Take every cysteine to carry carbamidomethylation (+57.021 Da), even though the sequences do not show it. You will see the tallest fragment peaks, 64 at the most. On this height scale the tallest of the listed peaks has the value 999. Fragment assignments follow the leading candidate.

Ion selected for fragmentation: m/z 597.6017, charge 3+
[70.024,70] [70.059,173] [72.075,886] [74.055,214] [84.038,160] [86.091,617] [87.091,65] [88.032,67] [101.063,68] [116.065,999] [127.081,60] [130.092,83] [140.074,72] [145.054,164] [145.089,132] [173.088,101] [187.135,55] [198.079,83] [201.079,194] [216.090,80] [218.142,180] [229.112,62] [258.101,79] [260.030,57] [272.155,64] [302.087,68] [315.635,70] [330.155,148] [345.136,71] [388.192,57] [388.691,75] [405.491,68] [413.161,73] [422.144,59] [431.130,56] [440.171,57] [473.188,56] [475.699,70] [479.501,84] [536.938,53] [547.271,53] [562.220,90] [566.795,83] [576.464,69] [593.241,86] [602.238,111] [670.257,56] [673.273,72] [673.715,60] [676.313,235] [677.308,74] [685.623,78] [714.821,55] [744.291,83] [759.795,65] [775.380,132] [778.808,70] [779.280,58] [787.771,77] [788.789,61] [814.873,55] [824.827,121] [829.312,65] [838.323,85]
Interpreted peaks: [(547.271, "y5"), (676.313, "y6 +E"), (775.380, "y7 +V"), (388.192, "y7++"), (345.136, "b3 +(carb)-TAE"), (473.188, "b4 +Q"), (602.238, "b5 +E"), (673.273, "b6 +A"), (101.063, "y2-NH3++"), (714.821, "y13-H2O++"), (814.873, "y15-H2O++")]
First choice: (carb)-TAEQEADDIVEEAEAK
How sure: 35%
Alternatives: other (65%)
Measured neutral mass: 1789.783 Da

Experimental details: Source organism: Haloferax mediterranei ATCC 33500. Recorded for this sample: strain: R-4 (ATCC 33500); material: membrane fraction (detergent micelles); genotype: wild type; treatment: anaerobic with 50 mM nitrate (denitrifying); time: 6 days anaerobic incubation; medium: 20% salt water with 0.5% yeast extract; extract: Triton X-100 solubilised membrane proteins; method: reversed-phase peptide LC, positive ESI QTOF, Auto MS/MS. Digestion: trypsin. Peptides were fragmented with CID.